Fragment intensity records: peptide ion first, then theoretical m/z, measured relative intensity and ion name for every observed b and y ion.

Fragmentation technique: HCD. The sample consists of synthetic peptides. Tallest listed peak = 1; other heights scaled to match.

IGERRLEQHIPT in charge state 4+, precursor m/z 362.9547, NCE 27
120.066[0.05] <y1>;
171.113[0.04] <b2>;
217.118[0.25] <y2>;
363.224[0.01] <b6++>;
373.872[0.05] <b9+++>;
427.746[0.03] <b7++>;
445.909[0.02] <y11+++>;
491.775[0.14] <b8++>;
560.305[1.00] <b9++>;
616.847[0.09] <b10++>

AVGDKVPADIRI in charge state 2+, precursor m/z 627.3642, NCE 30
171.113[0.10] <b2>;
228.134[0.05] <b3>;
288.203[0.08] <y2>;
342.706[0.02] <y6++>;
343.161[0.09] <b4>;
401.287[0.75] <y3>;
456.287[0.05] <y8++>;
471.256[0.15] <b5>;
513.801[0.01] <y9++>;
516.314[0.02] <y4>;
542.311[0.16] <y10++>;
561.817[0.04] <b11++>;
570.325[0.49] <b6>;
587.351[0.02] <y5>;
591.846[0.04] <y11++>;
667.377[0.02] <b7>;
684.404[1.00] <y6>;
783.472[0.24] <y7>;
853.441[0.23] <b9>;
911.567[0.07] <y8>;
1026.594[0.02] <y9>;
1083.616[0.12] <y10>

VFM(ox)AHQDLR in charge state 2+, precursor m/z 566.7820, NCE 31
175.119[0.10] <y1>;
247.144[0.14] <b2>;
288.203[1.00] <y2>;
334.677[0.09] <y5++>;
370.196[0.05] <y6++>;
394.180[0.08] <b3>;
403.230[0.05] <y3>;
443.714[0.20] <y7++>;
465.217[0.02] <b4>;
517.248[0.29] <y8++>;
531.289[0.18] <y4>;
602.276[0.04] <b5>;
668.347[0.30] <y5>;
730.334[0.02] <b6>;
739.385[0.38] <y6>;
845.361[0.19] <b7>;
886.420[0.18] <y7>;
958.445[0.01] <b8>;
1033.488[0.02] <y8>

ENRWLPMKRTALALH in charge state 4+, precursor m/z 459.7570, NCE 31
156.077[0.81] <y1>;
269.161[0.10] <y2>;
293.640[0.04] <b4++>;
340.198[0.04] <y3>;
350.182[0.02] <b5++>;
379.890[0.38] <y10+++>;
398.709[0.01] <b6++>;
400.194[0.16] <b3>;
453.282[0.02] <y4>;
455.285[0.10] <y8++>;
520.805[0.17] <y9++>;
531.645[0.01] <y13+++>;
569.332[1.00] <y10++>;
569.659[0.03] <y14+++>;
586.273[0.33] <b4>;
625.874[0.02] <y11++>;
699.357[0.16] <b5>;
748.911[0.01] <b12++>;
784.430[0.06] <b13++>;
909.563[0.01] <y8>

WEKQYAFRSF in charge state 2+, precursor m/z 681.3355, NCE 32
166.086[0.03] <y1>;
253.118[0.02] <y2>;
316.129[0.17] <b2>;
409.219[0.08] <y3>;
444.224[0.05] <b3>;
523.775[0.35] <y8++>;
556.288[0.18] <y4>;
572.283[0.15] <b4>;
588.296[0.06] <y9++>;
598.796[0.02] <b9++>;
627.325[0.43] <y5>;
735.346[0.03] <b5>;
790.388[0.93] <y6>;
806.383[0.01] <b6>;
918.447[1.00] <y7>;
1046.542[0.51] <y8>;
1175.584[0.20] <y9>